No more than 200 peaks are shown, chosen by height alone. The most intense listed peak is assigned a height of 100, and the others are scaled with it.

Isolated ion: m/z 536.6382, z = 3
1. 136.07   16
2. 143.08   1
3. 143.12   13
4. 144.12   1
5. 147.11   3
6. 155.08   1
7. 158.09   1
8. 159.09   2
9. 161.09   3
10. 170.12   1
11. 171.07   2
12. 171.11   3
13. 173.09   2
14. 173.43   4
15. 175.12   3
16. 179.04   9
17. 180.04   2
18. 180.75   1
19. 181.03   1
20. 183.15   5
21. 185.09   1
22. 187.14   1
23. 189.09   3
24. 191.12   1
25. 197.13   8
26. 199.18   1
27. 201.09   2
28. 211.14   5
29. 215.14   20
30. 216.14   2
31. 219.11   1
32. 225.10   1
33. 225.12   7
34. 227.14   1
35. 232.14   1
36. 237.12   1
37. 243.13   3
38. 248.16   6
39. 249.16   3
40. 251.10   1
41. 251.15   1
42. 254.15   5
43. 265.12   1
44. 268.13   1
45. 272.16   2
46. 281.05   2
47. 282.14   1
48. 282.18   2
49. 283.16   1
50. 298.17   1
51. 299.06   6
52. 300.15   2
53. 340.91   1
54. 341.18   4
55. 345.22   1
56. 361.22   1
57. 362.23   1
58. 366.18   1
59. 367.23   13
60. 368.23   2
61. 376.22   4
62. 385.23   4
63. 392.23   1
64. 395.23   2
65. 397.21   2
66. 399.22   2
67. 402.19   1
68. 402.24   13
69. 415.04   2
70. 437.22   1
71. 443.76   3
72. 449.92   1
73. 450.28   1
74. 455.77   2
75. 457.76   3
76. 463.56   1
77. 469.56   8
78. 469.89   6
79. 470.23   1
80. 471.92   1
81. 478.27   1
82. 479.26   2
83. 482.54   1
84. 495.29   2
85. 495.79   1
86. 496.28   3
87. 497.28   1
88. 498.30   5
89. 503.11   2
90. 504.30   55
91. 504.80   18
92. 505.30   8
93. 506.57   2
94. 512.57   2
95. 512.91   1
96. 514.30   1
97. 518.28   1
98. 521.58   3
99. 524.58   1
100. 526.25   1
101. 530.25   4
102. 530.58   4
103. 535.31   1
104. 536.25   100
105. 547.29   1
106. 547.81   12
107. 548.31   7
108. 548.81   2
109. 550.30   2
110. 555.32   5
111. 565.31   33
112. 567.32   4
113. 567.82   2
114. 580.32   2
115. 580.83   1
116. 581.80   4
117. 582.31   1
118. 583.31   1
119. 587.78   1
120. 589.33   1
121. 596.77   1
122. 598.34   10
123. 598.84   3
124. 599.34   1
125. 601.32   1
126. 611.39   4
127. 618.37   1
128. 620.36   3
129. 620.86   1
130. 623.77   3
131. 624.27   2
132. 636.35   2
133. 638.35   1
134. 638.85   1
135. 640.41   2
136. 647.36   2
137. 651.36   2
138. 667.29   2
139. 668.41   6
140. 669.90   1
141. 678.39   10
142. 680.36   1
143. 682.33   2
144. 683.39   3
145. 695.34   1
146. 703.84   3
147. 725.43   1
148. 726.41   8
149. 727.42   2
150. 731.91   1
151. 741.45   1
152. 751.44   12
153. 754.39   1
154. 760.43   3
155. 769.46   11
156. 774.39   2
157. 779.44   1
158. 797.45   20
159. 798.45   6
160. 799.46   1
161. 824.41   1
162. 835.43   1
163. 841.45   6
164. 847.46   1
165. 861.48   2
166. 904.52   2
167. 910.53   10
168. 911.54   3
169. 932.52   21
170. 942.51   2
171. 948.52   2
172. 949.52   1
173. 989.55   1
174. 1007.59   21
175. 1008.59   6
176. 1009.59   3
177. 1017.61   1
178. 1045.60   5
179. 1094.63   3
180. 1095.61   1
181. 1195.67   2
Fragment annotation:
y1: 147.11
y2: 248.16
y4: 498.30
y5: 611.39
y6: 726.41
y7: 797.45
y7 2+: 399.22
y8: 910.53
y8 2+: 455.77
y9: 1007.59
y9 2+: 504.30
y10: 1094.63
y10 2+: 547.81
y11: 1195.67
y11 2+: 598.34
y13 2+: 683.39
b2: 243.13
b3: 300.15
b6: 601.32
y7-H2O: 779.44
y9-H2O 2+: 495.29
y11-H2O 2+: 589.33
b2-H2O: 225.12
b3-H2O: 282.14
b4-H2O: 395.23
b5-H2O: 496.28
b6-H2O: 583.31
b7-H2O: 680.36
a2: 215.14
a3: 272.16
PLA internal: 282.18
DLH internal: 366.18
PLAD internal: 397.21
ADLH internal: 437.22
DLHI internal: 479.26
a2 isotope: 216.14
y9-H2O 2+ isotope: 495.79
b5-H2O isotope: 497.28
y9 2+ isotope: 504.80
y9 2+ 2nd isotope: 505.30
y10 2+ isotope: 548.31
y11 2+ isotope: 598.84
y11 2+ 2nd isotope: 599.34
y6 isotope: 727.42
y7 isotope: 798.45
y7 2nd isotope: 799.46
y8 isotope: 911.54
y9 isotope: 1008.59
y9 2nd isotope: 1009.59
Sequence: ELGITSPLADLHITK (confidence 0.99)
Modifications: none
Molecular formula: C72H122N18O23
Calculated mass: 1606.8930 Da
Precursor mass error: -0.2 ppm
Matched intensity: 36%
Bond coverage: 12 of 14
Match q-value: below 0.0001
Protein's organism: [Clostridium] asparagiforme

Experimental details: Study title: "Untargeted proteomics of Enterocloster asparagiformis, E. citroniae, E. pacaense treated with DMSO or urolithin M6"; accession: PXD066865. Experimental condition: material: cell lysate; treatment: vehicle (DMSO); time: 4 h. The sample was digested using trypsin. The peptides were measured on Orbitrap Fusion.